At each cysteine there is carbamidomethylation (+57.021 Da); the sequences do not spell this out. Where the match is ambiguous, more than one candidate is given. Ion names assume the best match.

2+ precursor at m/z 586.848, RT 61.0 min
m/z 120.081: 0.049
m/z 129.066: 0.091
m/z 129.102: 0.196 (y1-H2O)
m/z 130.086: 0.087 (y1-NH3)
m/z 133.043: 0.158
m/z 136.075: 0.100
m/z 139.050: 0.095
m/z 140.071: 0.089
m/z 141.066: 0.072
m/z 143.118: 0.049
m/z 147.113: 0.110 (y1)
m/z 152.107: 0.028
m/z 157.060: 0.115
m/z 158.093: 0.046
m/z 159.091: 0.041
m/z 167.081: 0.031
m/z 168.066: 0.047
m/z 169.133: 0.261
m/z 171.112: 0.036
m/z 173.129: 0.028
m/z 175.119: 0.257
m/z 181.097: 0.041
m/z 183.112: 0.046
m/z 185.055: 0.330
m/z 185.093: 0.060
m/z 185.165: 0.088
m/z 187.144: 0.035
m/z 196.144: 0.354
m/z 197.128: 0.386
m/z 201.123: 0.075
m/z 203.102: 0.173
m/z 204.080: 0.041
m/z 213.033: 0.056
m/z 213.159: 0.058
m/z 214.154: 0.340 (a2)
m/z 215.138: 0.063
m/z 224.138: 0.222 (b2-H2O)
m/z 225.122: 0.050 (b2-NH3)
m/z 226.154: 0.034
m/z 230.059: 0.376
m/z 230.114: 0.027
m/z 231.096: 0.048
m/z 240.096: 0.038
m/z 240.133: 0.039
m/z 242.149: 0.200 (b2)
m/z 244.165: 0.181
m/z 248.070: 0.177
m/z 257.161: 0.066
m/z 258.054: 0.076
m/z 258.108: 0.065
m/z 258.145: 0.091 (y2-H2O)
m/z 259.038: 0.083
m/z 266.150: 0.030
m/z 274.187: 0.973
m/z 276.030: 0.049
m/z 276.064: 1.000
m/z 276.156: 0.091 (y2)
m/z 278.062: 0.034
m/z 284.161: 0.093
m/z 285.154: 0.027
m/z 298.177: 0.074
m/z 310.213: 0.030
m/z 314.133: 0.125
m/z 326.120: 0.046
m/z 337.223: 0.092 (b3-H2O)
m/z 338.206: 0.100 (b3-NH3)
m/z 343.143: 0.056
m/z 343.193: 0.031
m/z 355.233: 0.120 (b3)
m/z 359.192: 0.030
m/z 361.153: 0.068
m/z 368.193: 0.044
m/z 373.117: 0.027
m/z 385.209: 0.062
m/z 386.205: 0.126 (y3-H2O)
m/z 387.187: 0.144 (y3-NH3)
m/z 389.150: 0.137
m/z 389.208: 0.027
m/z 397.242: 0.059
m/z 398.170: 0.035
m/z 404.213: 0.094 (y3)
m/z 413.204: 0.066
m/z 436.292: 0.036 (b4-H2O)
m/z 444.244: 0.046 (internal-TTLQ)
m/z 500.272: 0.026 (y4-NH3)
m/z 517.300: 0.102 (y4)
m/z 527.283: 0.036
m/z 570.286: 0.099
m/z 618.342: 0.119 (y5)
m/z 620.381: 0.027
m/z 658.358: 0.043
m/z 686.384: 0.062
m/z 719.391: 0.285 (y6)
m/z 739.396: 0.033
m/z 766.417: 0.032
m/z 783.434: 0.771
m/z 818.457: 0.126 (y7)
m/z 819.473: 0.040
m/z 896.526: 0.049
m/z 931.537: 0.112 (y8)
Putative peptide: QLLVTTLQEK (prob. 0.99)
Mods: none; Chemical formula: C52H93N13O17; Monoisotopic mass: 1171.6812 Da; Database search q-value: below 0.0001; From protein: Aminotransferase (aspC, B4EVB7); Order taken from the database: Q1-L2

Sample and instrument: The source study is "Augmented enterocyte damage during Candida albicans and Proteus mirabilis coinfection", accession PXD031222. Species in the dataset: Candida albicans and Proteus mirabilis HI4320. Sample conditions: strain: HI4320; medium: KBM cell culture medium; treatment: none (unconditioned medium); time: 5 h. Digestion was done with trypsin. Instrument for these spectra: Q Exactive HF.